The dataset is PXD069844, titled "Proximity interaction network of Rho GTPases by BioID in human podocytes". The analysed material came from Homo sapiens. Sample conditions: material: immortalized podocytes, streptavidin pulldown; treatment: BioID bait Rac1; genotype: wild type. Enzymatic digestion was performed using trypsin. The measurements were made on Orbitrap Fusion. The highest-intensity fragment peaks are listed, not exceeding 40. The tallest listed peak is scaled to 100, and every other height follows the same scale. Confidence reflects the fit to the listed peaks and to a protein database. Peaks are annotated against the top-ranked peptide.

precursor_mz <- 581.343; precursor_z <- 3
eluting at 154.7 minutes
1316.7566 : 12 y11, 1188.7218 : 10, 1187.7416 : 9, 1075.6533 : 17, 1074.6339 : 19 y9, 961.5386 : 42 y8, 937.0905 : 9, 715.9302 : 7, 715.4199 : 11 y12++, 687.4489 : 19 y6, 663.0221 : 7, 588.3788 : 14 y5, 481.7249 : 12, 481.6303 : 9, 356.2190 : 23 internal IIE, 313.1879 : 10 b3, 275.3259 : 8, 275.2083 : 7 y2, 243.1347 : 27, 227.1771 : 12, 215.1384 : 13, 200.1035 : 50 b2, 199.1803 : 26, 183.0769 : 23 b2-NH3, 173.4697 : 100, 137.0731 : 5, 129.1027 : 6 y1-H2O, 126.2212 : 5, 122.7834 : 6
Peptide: AQIIELLC(+58.01)IVEALKK
Confidence: 99%
Close rivals: none
Modified residues: carboxymethylation on C8 | Theoretical neutral mass: 1741.0059 Da | Matched intensity: 46% | Bonds covered: 8 of 14 | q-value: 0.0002 | From protein: CD2-associated protein (CD2AP, Q9Y5K6) | Protein positions: 588-602 | Precursor neutral mass: 1741.007 Da | Order taken from the database: A1-Q2, E5-L6, C8-I9, E11-L13